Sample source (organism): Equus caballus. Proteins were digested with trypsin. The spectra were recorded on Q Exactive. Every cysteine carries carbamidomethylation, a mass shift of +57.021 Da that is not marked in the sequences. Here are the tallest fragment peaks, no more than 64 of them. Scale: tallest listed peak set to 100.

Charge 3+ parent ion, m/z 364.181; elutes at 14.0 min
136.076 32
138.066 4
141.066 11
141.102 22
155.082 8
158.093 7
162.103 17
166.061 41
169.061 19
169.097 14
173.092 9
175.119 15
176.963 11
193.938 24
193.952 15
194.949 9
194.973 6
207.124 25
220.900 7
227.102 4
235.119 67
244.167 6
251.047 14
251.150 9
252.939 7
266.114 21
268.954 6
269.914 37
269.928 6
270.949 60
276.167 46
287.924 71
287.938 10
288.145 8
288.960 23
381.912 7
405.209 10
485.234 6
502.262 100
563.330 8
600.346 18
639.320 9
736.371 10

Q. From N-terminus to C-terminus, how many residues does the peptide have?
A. Number of residues: 10.

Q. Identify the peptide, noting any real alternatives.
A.
1. EGPAPHPETR [confident, 99%]

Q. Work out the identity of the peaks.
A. 158.093 y1-17, 169.061 b2-18, 175.119 y1, 266.114 b3-18, 276.167 y2, 405.209 y3, 485.234 y4-17, 502.262 y4, 639.320 y5, 736.371 y6

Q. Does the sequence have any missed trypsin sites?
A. It has none.

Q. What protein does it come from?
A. Nidogen 2 (NID2, F6VYL1), residues 435 to 444.